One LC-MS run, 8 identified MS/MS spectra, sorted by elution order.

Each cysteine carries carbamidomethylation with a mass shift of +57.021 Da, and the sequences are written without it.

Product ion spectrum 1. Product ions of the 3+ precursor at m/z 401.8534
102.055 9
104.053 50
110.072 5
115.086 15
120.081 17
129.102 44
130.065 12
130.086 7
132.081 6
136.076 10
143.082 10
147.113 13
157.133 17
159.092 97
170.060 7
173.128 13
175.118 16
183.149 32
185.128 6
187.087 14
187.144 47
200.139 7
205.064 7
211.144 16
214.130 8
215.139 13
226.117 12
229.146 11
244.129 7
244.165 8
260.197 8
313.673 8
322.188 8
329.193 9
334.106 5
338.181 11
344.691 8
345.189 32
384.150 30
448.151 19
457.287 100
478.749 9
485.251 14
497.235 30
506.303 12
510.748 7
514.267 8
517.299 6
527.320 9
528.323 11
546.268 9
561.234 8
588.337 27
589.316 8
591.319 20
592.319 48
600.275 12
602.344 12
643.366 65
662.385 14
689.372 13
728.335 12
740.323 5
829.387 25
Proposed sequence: MDKTGADFYR (highly likely)
Peak annotations: 104.053 [imm. M]; 120.081 [imm. F]; 136.076 [imm. Y]; 175.118 [y1]; 338.181 [y2]; 485.251 [y3]; 600.275 [y4]; 728.335 [y6]; 829.387 [y7]
Probable second peptide in the scan: M(ox)GENIWGRPK [z=3] - 147.113 [y1]; 205.064 [b2]; 244.165 [y2]; 334.106 [b3]; 448.151 [b4]; 457.287 [y4]; 561.234 [b5]; 643.366 [y5]

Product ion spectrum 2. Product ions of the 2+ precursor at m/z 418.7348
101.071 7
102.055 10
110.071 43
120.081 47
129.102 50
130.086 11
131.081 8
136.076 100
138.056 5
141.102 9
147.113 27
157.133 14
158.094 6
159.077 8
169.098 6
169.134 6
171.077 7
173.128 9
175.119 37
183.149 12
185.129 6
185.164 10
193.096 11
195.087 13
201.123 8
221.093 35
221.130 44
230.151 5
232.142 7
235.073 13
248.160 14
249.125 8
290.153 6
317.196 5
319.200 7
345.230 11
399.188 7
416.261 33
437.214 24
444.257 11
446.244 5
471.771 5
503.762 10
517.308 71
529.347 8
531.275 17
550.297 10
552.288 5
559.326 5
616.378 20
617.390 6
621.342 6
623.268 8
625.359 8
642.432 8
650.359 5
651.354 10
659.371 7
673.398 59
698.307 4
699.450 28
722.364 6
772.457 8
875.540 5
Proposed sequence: YGVTALGR (almost certain)
Peak annotations: 136.076 [imm. Y]; 158.094 [y1-NH3]; 175.119 [y1]; 193.096 [a2]; 221.093 [b2]; 232.142 [y2]; 345.230 [y3]; 416.261 [y4]; 517.308 [y5]; 616.378 [y6]; 673.398 [y7]
Probable second peptide in the scan: TFSM(ox)IKPDATK [z=3] - 147.113 [y1]; 248.160 [y2]; 249.125 [b2]; 319.200 [y3]; 531.275 [y5]; 659.371 [y6]; 772.457 [y7]

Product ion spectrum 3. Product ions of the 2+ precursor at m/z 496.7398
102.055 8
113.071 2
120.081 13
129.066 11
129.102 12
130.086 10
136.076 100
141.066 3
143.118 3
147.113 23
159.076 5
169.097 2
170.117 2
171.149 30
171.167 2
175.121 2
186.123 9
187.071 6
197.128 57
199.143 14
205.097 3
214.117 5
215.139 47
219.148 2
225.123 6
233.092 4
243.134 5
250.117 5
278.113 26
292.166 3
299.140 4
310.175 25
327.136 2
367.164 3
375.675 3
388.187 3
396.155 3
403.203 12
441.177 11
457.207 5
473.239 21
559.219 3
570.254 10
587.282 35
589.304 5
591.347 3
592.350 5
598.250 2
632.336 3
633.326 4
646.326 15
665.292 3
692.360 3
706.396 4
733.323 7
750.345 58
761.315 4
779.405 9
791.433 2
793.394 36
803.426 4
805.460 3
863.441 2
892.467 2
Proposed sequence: EIYNYYK (almost certain)
Peak annotations: 102.055 [a1]; 129.102 [y1-H2O]; 130.086 [y1-NH3]; 136.076 [imm. Y]; 147.113 [y1]; 215.139 [a2]; 225.123 [b2-H2O]; 243.134 [b2]; 250.117 [internal YN-CO]; 278.113 [internal YN]; 292.166 [y2-H2O]; 299.140 [internal YY-CO]; 310.175 [y2]; 327.136 [internal YY]; 367.164 [y5-NH3^2]; 375.675 [y5^2]; 388.187 [b3-H2O]; 441.177 [internal YNY]; 473.239 [y3]; 570.254 [y4-NH3]; 587.282 [y4]; 665.292 [b5-H2O]; 733.323 [y5-NH3]; 750.345 [y5]
Probable second peptide in the scan: VVFGSVGGGGR [z=2] - 175.121 [y1]; 199.143 [b2]; 403.203 [y5]; 589.304 [y7]; 646.326 [y8]; 793.394 [y9]; 892.467 [y10]

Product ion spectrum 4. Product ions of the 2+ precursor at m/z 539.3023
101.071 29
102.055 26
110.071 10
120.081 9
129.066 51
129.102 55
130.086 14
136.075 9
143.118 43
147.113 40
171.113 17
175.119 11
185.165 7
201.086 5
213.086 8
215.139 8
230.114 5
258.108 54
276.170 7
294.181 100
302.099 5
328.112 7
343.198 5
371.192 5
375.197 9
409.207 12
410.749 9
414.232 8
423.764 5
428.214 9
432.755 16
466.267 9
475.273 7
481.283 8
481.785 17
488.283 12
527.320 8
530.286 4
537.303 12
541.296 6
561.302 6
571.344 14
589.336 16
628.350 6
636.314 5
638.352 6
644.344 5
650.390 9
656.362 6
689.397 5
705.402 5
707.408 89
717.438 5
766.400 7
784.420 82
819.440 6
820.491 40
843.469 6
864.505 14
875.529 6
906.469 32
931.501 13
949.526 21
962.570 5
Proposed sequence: GAELGIKDFK (almost certain)
Peak annotations: 101.071 [a2]; 102.055 [imm. E]; 120.081 [imm. F]; 129.066 [b2]; 129.102 [y1-H2O]; 130.086 [y1-NH3]; 143.118 [internal LG-CO]; 147.113 [y1]; 171.113 [internal LG]; 201.086 [internal AE]; 230.114 [a3]; 258.108 [b3]; 276.170 [y2-H2O]; 294.181 [y2]; 343.198 [a4]; 371.192 [b4]; 409.207 [y3]; 410.749 [y7^2]; 414.232 [internal GIKD]; 428.214 [b5]; 466.267 [y8-H2O^2]; 475.273 [y8^2]; 537.303 [y4]; 541.296 [b6]; 650.390 [y5]; 689.397 [y6-H2O]; 707.408 [y6]; 784.420 [b8]; 820.491 [y7]; 949.526 [y8]

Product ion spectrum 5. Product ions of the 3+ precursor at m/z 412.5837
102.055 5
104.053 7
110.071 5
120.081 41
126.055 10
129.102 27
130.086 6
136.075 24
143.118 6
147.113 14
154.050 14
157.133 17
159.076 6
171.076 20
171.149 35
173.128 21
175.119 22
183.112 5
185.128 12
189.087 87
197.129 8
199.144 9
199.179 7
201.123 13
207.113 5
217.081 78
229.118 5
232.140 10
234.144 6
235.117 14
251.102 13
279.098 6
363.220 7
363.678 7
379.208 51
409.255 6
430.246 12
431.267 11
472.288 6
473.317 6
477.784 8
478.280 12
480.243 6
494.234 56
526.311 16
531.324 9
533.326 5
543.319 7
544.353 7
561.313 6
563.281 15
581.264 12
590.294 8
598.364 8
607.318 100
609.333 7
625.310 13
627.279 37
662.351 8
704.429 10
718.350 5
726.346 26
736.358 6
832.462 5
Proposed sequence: IAPHLPYLRR (highly likely)
Peak annotations: 110.071 [imm. H]; 136.075 [imm. Y]; 157.133 [a2]; 175.119 [y1]; 185.128 [b2]; 409.255 [y6^2]; 477.784 [y7^2]; 526.311 [y8^2]

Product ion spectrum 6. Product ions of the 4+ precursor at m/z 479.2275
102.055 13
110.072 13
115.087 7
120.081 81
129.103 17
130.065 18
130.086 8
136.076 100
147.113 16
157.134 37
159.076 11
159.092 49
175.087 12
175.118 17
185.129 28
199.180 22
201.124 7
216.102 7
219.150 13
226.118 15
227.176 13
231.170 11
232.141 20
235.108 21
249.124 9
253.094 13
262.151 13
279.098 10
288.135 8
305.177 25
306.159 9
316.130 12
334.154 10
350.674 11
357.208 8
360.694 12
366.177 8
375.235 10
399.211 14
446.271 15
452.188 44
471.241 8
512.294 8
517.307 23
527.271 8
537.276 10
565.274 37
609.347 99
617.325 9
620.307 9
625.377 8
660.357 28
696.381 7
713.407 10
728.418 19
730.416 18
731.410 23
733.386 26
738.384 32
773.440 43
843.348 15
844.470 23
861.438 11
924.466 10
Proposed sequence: AQHDIYDFWEPLHSR (almost certain)
Peak annotations: 102.055 [imm. E]; 110.072 [imm. H]; 120.081 [imm. F]; 136.076 [imm. Y]; 159.092 [imm. W]; 175.118 [y1]; 253.094 [internal HD]; 262.151 [y2]; 279.098 [internal YD]; 288.135 [internal WE-CO]; 305.177 [y5^2]; 306.159 [internal FW-CO]; 316.130 [internal WE]; 334.154 [internal FW]; 360.694 [y6-H2O^2]; 366.177 [internal HDI]; 399.211 [y3]; 452.188 [b4]; 512.294 [y4]; 527.271 [y8-H2O^2]; 537.276 [a5]; 565.274 [b5]; 609.347 [y5]; 738.384 [y6]; 924.466 [y7]

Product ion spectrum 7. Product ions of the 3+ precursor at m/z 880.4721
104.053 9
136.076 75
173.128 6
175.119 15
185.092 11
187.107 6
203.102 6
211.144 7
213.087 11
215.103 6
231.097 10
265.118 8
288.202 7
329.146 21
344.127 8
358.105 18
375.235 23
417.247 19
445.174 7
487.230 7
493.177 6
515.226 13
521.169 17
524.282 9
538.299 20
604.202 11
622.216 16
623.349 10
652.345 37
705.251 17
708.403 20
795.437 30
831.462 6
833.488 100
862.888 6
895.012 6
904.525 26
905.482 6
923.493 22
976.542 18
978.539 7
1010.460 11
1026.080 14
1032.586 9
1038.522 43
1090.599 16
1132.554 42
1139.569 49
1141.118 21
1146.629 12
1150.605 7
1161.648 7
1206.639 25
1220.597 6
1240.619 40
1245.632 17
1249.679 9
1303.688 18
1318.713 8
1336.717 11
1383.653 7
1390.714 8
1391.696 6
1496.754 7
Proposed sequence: VTSGGAHGVLVTAVSPPAFSQALSMVR (highly likely)
Peak annotations: 104.053 [imm. M]; 173.128 [a2]; 175.119 [y1]; 652.345 [y12^2]; 978.539 [b11]; 1038.522 [y9]; 1150.605 [b13]; 1206.639 [y11]; 1249.679 [b14]; 1303.688 [y12]; 1318.713 [b15-H2O]; 1336.717 [b15]; 1390.714 [y13]
Probable second peptide in the scan: ETMTEVYRPLYLNQAPLVFTTR [z=3] - 231.097 [b2]; 524.282 [y4]; 623.349 [y5]; 833.488 [y7]; 904.525 [y8]; 1010.460 [b8]; 1032.586 [y9]; 1146.629 [y10]; 1220.597 [b10]; 1383.653 [b11]; 1496.754 [b12]

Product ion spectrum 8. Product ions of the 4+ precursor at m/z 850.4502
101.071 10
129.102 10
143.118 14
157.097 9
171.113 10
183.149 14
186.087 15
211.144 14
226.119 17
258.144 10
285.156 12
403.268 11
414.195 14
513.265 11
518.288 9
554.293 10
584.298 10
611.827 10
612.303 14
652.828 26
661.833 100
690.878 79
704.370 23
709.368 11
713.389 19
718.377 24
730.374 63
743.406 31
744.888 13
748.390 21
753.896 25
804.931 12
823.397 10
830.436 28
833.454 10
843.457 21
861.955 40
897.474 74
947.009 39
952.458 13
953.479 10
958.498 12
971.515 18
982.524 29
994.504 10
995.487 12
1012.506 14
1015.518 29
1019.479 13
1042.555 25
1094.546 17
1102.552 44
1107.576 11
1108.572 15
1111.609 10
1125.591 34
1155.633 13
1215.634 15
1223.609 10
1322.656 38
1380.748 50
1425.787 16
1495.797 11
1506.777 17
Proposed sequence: VGTLEIHQSELDLAVANLDPQLAQLPDDQKK (almost certain)
Peak annotations: 101.071 [imm. Q]; 129.102 [a2]; 143.118 [internal AV-CO]; 157.097 [b2]; 171.113 [internal AV]; 183.149 [internal LP-CO]; 186.087 [internal AN]; 211.144 [internal LP]; 226.119 [internal PQ]; 258.144 [b3]; 285.156 [internal VAN]; 403.268 [y3]; 414.195 [internal ANLD]; 513.265 [y9-NH3^2]; 518.288 [y4]; 652.828 [b12-H2O^2]; 661.833 [b12^2]; 690.878 [y12^2]; 709.368 [b13-H2O^2]; 718.377 [b13^2]; 730.374 [y6]; 744.888 [b14-H2O^2]; 748.390 [y13^2]; 753.896 [b14^2]; 804.931 [y14^2]; 830.436 [b16-NH3^2]; 843.457 [y7]; 861.955 [y15^2]; 897.474 [y16^2]; 947.009 [y17^2]; 971.515 [y8]; 982.524 [y18^2]; 1042.555 [y9]; 1094.546 [b10]; 1155.633 [y10]; 1322.656 [b12]; 1380.748 [y12]; 1506.777 [b14]

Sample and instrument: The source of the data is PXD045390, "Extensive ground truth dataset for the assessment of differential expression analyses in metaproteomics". Protease used: trypsin. Instrument and fragmentation method: Orbitrap Exploris 480, HCD.